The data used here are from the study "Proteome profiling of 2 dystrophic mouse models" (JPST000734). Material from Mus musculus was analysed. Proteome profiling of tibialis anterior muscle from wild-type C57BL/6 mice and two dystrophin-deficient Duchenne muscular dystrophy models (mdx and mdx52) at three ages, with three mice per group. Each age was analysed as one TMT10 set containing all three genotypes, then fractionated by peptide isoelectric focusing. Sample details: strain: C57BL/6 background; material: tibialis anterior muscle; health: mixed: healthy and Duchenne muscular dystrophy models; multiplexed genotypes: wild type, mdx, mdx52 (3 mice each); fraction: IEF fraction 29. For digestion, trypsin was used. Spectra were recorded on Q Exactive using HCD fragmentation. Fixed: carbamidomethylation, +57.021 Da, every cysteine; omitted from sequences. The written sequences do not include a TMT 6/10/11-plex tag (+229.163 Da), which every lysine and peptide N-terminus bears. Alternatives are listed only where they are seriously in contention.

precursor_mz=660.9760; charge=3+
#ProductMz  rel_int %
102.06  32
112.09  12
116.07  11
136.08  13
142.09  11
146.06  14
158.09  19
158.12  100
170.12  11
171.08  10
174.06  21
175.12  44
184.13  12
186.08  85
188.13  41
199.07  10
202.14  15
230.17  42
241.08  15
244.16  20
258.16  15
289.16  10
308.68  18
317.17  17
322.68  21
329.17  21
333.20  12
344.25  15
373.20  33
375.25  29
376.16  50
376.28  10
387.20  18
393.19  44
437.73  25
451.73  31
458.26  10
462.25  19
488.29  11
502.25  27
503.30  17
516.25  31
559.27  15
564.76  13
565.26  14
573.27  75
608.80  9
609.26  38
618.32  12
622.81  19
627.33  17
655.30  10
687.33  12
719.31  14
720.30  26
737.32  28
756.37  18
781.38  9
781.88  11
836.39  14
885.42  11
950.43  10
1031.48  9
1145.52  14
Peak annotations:
mz,ion
102.06,immonium E
112.09,immonium R-17
158.09,y1-17
175.12,y1
230.17,whole tag
258.16,b2(2+)
322.68,b3(2+)
376.16,y2-17
387.20,b4(2+)
393.19,y2
451.73,b5(2+)
516.25,b6(2+)
564.76,b7-17(2+)
565.26,b7-17(2+) 13C
573.27,b7(2+)
609.26,y4
622.81,b8(2+)
627.33,b3-17
655.30,prec-17(3+)
719.31,y5-18
720.30,y5-17
737.32,y5
756.37,b4-17
836.39,y6
885.42,b5-17
950.43,y7
1031.48,b6
1145.52,b7
Best hit: REEEEENVQSEW[Dioxidation]R, 0.90
Chemical formula: C78[13C]4H126N23[15N]O33 | Backbone bonds with an ion: 10 of 12 | Protein match: Supervillin (Svil, Q8K4L3) | Taxon: Mus musculus | Precursor neutral mass: 1979.906 Da